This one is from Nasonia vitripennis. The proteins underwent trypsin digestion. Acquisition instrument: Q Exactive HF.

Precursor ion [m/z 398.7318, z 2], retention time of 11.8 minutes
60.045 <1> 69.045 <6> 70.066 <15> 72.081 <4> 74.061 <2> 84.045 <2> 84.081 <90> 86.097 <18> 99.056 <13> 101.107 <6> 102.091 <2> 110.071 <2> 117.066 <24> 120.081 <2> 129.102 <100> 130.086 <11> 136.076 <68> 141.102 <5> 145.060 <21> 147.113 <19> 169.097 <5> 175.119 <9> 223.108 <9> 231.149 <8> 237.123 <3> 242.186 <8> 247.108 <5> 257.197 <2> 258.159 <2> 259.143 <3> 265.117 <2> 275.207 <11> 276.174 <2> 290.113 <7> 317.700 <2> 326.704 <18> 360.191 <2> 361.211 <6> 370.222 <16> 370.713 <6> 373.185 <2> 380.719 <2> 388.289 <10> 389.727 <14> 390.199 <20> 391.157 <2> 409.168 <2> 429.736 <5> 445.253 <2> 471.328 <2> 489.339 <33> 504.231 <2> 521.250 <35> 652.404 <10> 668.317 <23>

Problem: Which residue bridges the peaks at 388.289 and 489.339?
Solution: A gap of 101.050 fits threonine (T), residue mass 101.048.

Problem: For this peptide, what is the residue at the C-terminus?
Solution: Lysine (K)

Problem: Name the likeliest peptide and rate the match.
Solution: GSYTLKK (confidence 0.99)

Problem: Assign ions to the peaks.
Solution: 129.102 y1-H2O, 84.081 immonium K-NH3, 136.076 immonium Y, 489.339 y4, 117.066 a2, 145.060 b2, 147.113 y1, 86.097 immonium L/I, 326.704 y5(2+), 370.222 y6(2+), 389.727 p-H2O(2+), 130.086 y1-NH3, 275.207 y2, 388.289 y3, 652.404 y5, 242.186 LK internal, 290.113 b3-H2O, 101.107 immonium K, 361.211 y6-H2O(2+), 247.108 YT-H2O internal, 237.123 YT-CO internal, 257.197 y2-H2O, 471.328 y4-H2O, 265.117 YT internal, 74.061 immonium T, 391.157 b4-H2O, 409.168 b4, 317.700 y5-H2O(2+), 60.045 immonium S

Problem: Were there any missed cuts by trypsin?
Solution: The number of missed sites is 1: after K6.